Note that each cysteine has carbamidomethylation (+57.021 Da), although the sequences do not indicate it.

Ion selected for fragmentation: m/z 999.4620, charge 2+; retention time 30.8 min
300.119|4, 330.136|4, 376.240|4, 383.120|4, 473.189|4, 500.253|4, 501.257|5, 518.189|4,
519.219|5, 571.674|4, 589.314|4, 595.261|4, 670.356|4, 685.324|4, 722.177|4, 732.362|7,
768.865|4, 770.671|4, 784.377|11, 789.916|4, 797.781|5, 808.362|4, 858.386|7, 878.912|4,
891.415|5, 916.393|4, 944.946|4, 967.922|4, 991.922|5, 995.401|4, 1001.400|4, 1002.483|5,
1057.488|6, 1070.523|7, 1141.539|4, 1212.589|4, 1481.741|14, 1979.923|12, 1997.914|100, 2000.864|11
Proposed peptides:
#1 TDVDSPTAAAAGGTMNYVTR: 55%
Observed mass: 1996.909 Da
Fragment matches: [(732.362, "y15-NH3++"), (784.377, "y16++"), (858.386, "b9"), (891.415, "y18++"), (1057.488, "b12"), (1997.914, "precursor")]

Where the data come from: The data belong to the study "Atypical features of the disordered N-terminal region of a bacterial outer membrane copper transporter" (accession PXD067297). Organism of origin: Caulobacter vibrioides NA1000. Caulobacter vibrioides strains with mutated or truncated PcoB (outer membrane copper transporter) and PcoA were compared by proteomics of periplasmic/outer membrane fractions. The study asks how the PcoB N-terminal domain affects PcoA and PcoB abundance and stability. Sample details: strain: NA1000; medium: PYE. Digestion of the proteins employed trypsin. The mass spectrometer used for acquisition was timsTOF Pro.